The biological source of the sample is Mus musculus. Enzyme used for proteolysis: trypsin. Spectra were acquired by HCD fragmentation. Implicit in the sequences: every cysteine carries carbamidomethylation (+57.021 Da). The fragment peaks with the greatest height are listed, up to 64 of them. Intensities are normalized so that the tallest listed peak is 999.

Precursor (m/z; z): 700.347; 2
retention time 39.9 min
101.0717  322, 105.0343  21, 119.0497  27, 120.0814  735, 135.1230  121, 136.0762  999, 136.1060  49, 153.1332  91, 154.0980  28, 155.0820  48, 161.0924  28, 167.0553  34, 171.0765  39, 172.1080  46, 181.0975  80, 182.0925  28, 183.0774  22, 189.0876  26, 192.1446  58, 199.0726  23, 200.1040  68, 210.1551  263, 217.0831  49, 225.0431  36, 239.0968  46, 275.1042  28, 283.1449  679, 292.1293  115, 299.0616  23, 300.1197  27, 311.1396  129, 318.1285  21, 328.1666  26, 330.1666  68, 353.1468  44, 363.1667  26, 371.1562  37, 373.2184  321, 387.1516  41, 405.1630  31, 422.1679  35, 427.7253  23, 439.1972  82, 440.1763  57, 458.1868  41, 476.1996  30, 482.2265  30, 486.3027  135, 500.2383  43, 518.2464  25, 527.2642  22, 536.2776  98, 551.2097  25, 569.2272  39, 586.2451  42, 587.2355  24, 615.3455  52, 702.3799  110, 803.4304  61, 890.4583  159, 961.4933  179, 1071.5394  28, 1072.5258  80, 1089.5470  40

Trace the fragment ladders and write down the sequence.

Since the precursor at m/z 700.347 has charge 2+, its neutral mass is 1398.679 Da.

Series: y; read from: C-terminus; start: water plus a proton (19.018):
y1 153.1332: +134.1154 = K(+6.02)
y2 210.1551: +57.0219 = G
y3 373.2184: +163.0633 = Y
y4 486.3027: +113.0843 = L/I
y5 615.3455: +129.0428 = E
y6 702.3799: +87.0344 = S
y7 803.4304: +101.0505 = T
y8 890.4583: +87.0279 = S
y9 961.4933: +71.0350 = A
y10 1089.5470: +128.0537 = Q
Taking the last y ion from MH+ leaves 310.14 = a mass that would fit F + Y

The b ions, taken from the N-terminus, build up from a proton (1.007):
b2 311.1396: +310.1323 = a mass that would fit F + Y
b3 439.1972: +128.0576 = Q

Sequence with mass gaps: <gap 310.1323>QASTSELYGK[+6.0201]. Read L as L or I.

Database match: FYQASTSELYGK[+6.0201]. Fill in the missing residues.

Gap 310.1323 -> FY (310.132)
The whole peptide comes to 1398.676 Da, against 1398.679 measured.

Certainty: near certain, 99%
Peaks accounted for: 153.1332 (y1), 210.1551 (y2), 373.2184 (y3), 486.3027 (y4), 615.3455 (y5), 702.3799 (y6), 803.4304 (y7), 890.4583 (y8), 961.4933 (y9), 1089.5470 (y10), 311.1396 (b2), 439.1972 (b3), 135.1230 (y1-H2O), 136.1060 (y1-NH3), 192.1446 (y2-H2O), 1071.5394 (y10-H2O), 1072.5258 (y10-NH3), 536.2776 (y10-H2O 2+), 422.1679 (b3-NH3), 283.1449 (a2), 161.0924 (internal ST-CO), 171.0765 (internal ST-H2O), 172.1080 (internal QA-CO), 189.0876 (internal ST), 199.0726 (internal SE-H2O), 200.1040 (internal QA), 217.0831 (internal SE), 292.1293 (internal YQ), 300.1197 (internal TSE-H2O), 318.1285 (internal TSE), 330.1666 (internal SEL), 363.1667 (internal YQA), 405.1630 (internal STSE), 101.0717 (imm Q), 120.0814 (imm F), 136.0762 (imm Y)